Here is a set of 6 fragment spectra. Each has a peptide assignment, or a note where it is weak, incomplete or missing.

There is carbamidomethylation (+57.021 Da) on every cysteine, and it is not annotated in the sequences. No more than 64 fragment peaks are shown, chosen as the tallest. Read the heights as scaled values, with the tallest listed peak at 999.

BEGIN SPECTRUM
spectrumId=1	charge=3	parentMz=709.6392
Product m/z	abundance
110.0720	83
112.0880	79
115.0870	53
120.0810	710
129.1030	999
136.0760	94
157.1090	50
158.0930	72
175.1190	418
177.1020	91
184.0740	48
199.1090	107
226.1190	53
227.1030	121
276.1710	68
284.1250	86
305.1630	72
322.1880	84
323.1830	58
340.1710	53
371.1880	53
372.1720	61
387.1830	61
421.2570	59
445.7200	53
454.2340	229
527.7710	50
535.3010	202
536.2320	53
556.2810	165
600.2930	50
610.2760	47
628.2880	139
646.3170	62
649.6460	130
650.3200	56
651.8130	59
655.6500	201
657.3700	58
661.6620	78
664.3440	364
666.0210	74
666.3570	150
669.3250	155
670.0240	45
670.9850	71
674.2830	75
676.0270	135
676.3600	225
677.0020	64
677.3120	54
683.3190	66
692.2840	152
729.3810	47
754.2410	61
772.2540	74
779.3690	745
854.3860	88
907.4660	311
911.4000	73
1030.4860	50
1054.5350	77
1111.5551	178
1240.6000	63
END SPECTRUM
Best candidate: RM[+15.9949]TMSS[+79.9663]PEGFKDENVFR - toss-up; RMTM[+15.9949]S[+79.9663]SPEGFKDENVFR - long shot; RM[+15.9949]TMS[+79.9663]SPEGFKDENVFR - long shot
These differ only in where the modification sits.
From protein: glucokinase (NCU00575, Q7SF75)
Fragment assignments (best match): 112.0880 imm R-NH3, 120.0810 imm F, 157.1090 y1-H2O+, 158.0930 y1-NH3+, 175.1190 y1+, 199.1090 internal PE-CO, 227.1030 internal PE, 276.1710 internal FK, 284.1250 internal PEG, 305.1630 y2-NH3+, 322.1880 y2+, 387.1830 b3-H2O+, 421.2570 y3+, 445.7200 y7-NH3++, 454.2340 y7++, 527.7710 y8++, 535.3010 y4+, 536.2320 b4+, 556.2810 y9++, 664.3440 y5+, 669.3250 y11++, 692.2840 b6-H3PO4+, 772.2540 b6-H2O+, 779.3690 y6+, 854.3860 b15-H3PO4++, 907.4660 y7+, 1054.5350 y8+, 1111.5551 y9+, 1240.6000 y10+

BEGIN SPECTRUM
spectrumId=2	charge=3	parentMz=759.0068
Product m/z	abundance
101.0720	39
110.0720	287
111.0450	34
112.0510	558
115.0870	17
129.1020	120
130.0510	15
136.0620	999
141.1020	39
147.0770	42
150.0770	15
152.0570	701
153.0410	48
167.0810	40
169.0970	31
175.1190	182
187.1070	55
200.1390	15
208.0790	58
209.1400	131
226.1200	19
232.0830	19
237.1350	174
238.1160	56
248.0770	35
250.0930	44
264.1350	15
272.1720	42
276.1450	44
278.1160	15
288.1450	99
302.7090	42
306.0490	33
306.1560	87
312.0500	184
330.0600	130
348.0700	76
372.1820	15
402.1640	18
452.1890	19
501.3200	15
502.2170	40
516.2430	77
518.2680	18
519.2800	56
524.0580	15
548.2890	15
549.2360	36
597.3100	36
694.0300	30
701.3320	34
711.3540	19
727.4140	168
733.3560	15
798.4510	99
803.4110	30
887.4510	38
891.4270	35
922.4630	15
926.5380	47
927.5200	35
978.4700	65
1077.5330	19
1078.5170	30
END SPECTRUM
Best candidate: HVS[+79.9663]PAGTGNGSS[+79.9663]HKAPAAVVDR - toss-up; HVS[+79.9663]PAGTGNGS[+79.9663]SHKAPAAVVDR - long shot; HVS[+79.9663]PAGT[+79.9663]GNGSSHKAPAAVVDR - long shot
These differ only in where the modification sits.
From protein: Uncharacterized protein (NCU07503, Q7SG39)
Fragment assignments (best match): 110.0720 imm H, 175.1190 y1+, 209.1400 a2+, 226.1200 internal PAG, 237.1350 b2+, 306.1560 b3-H3PO4+, 372.1820 y3-NH3+, 727.4140 y7+, 798.4510 y8+, 803.4110 y17-H3PO4++, 887.4510 y19-H3PO4++, 926.5380 y9+

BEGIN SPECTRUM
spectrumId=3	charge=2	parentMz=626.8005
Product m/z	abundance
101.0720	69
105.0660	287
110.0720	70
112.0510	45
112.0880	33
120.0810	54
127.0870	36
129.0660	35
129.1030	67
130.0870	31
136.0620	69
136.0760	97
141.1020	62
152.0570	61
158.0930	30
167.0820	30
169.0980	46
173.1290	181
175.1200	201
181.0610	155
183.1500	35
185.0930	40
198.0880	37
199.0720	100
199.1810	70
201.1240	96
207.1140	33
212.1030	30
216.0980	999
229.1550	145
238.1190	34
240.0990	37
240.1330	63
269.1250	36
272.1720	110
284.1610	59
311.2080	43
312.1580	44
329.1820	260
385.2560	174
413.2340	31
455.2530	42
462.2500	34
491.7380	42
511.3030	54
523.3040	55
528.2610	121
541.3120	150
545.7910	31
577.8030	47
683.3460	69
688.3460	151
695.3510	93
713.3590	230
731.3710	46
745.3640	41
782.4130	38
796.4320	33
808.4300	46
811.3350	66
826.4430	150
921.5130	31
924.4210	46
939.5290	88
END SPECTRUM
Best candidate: SQLIGDSS[+79.9663]PIR - likely; SQLIGDS[+79.9663]SPIR - long shot
These differ only in where the modification sits.
From protein: DNA replication licensing factor MCM4 (NCU02539, Q7SHS5)
Fragment assignments (best match): 101.0720 imm Q, 112.0880 imm R-NH3, 158.0930 y1-NH3+, 175.1200 y1+, 198.0880 b2-H2O+, 199.0720 b2-NH3+, 216.0980 b2+, 312.1580 b3-NH3+, 329.1820 b3+, 385.2560 y3+, 541.3120 y5-H3PO4+, 713.3590 y7-H3PO4+, 811.3350 y7+, 826.4430 y8-H3PO4+, 924.4210 y8+, 939.5290 y9-H3PO4+

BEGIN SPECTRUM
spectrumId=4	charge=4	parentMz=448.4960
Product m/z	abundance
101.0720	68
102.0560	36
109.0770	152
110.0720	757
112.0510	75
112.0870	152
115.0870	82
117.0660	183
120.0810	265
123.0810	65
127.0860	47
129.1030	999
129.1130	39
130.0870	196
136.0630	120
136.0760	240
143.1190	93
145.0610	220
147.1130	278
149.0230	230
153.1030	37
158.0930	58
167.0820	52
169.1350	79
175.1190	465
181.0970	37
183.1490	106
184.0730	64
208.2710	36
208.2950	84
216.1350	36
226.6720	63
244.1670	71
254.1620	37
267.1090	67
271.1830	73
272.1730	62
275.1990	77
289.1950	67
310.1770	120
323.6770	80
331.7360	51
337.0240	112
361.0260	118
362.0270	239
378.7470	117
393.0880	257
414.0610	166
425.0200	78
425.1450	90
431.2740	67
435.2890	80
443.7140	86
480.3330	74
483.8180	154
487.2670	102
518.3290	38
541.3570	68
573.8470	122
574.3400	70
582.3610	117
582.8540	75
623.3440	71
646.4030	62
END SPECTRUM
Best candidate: SGSGIKQS[+79.9663]PISKPIRR - near certain
From protein: Phosphorus acquisition-controlling protein (nuc-1, P20824)
Fragment assignments: 101.0720 imm Q, 112.0870 imm R-NH3, 117.0660 a2+, 129.1130 imm R, 145.0610 b2+, 158.0930 y1-NH3+, 175.1190 y1+, 271.1830 y4++, 378.7470 y6++, 435.2890 y7++, 483.8180 y8++, 518.3290 y9-H3PO4++, 541.3570 y4+, 582.3610 y10-H3PO4++, 646.4030 y11-H3PO4++

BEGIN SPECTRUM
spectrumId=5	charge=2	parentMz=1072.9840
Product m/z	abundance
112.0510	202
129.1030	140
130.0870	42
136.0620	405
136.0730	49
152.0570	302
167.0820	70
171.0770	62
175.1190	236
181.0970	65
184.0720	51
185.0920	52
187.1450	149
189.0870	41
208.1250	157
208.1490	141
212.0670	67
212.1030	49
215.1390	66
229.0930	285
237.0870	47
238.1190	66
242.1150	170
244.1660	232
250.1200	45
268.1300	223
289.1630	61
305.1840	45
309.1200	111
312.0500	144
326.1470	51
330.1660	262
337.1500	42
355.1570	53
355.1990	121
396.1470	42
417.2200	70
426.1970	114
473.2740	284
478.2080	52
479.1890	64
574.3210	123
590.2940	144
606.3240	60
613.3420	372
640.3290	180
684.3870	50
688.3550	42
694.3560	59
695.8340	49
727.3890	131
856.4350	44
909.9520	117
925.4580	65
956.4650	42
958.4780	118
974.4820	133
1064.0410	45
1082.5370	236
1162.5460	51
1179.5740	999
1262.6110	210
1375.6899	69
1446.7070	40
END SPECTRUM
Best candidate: NNPSTSALT[+79.9663]PPEENPVQNR - near certain
From protein: Myb/SANT-like domain-containing protein (NCU04954, Q7S3R3)
Fragment assignments: 167.0820 internal PS-H2O, 171.0770 internal ST-H2O, 175.1190 y1+, 185.0920 internal PS, 189.0870 internal ST, 212.0670 b2-NH3+, 212.1030 internal NP, 229.0930 b2+, 289.1630 y2+, 309.1200 b3-NH3+, 326.1470 b3+, 396.1470 b4-NH3+, 417.2200 y3+, 590.2940 y10++, 613.3420 y5+, 688.3550 y12-H3PO4++, 727.3890 y6+, 856.4350 y7+, 909.9520 y17-H3PO4++, 1082.5370 y9+, 1162.5460 y10-NH3+, 1179.5740 y10+, 1262.6110 y11-H3PO4+, 1375.6899 y12-H3PO4+

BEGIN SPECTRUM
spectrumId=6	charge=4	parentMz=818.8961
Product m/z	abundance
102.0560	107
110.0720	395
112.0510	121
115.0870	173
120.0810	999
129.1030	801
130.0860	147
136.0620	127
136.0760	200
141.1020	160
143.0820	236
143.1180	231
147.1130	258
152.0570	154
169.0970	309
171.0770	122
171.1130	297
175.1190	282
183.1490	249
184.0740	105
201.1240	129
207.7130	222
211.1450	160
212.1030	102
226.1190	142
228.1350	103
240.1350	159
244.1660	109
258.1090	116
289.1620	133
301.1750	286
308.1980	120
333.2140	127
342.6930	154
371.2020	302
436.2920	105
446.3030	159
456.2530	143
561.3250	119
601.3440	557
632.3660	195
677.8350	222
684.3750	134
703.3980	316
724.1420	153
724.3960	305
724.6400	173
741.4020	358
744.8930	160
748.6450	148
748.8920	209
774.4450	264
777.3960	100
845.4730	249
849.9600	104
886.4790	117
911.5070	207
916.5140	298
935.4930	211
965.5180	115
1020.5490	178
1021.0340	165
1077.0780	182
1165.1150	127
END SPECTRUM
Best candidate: STSEST[+79.9663]PTPTTPAFAATATSAAGAVAAAAADLSVK - long shot; S[+79.9663]TSESTPTPTTPAFAATATSAAGAVAAAAADLSVK - long shot; STSESTPTPTTPAFAATATS[+79.9663]AAGAVAAAAADLSVK - long shot; STSESTPT[+79.9663]PTTPAFAATATSAAGAVAAAAADLSVK - long shot
These differ only in where the modification sits.
Fragment assignments (best match): 102.0560 imm E, 120.0810 imm F, 129.1030 y1-H2O+, 130.0860 y1-NH3+, 147.1130 y1+, 171.0770 b2-H2O+, 228.1350 internal GAV, 258.1090 b3-H2O+, 333.2140 y3+, 446.3030 y4+, 561.3250 y5+, 632.3660 y6+, 703.3980 y7+, 774.4450 y8+, 845.4730 y9+, 849.9600 y20-H2O++, 916.5140 y10+

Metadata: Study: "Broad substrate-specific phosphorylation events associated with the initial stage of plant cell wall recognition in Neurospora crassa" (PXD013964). This sample is of Neurospora crassa origin. The digesting enzyme was trypsin. The peptides were measured on Q Exactive.